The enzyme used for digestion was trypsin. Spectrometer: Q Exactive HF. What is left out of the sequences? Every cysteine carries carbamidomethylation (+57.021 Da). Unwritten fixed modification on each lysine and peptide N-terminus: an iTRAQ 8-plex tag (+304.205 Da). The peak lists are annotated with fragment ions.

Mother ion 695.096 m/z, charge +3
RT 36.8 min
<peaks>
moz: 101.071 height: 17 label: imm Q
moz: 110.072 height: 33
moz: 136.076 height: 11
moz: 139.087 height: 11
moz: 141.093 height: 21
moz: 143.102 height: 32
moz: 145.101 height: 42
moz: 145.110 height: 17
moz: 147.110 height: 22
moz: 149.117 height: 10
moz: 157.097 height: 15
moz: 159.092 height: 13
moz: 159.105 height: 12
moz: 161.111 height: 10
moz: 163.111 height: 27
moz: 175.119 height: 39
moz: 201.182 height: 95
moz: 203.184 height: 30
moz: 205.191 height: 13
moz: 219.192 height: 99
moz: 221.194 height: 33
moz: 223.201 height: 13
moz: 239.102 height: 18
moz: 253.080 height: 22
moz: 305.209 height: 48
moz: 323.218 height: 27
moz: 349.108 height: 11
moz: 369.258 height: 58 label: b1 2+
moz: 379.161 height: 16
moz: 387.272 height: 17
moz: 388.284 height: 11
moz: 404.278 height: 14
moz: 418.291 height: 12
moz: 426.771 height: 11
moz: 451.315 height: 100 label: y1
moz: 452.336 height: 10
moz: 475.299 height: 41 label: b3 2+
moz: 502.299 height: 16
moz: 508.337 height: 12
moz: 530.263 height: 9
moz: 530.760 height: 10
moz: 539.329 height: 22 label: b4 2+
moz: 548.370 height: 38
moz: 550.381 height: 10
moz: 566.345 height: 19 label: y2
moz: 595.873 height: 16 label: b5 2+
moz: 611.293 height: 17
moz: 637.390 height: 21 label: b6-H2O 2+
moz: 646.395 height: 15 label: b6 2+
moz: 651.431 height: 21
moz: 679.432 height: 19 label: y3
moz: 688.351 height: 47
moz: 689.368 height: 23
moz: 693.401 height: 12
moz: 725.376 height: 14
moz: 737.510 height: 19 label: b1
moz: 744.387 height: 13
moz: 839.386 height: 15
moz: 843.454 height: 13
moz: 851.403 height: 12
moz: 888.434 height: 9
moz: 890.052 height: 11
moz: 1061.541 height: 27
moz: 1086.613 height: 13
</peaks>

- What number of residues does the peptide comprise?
  10 residues in total.

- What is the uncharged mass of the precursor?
  By the relation M = (m/z − 1.00728) × 3, M is 2082.266 Da.

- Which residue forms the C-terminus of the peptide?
  K, that is, lysine.

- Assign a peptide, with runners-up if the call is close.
  KPDQLTILDK
Estimated confidence: almost certain

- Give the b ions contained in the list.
  b1, b3, b4, b5 and b6.

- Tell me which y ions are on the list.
  y1, y2 and y3.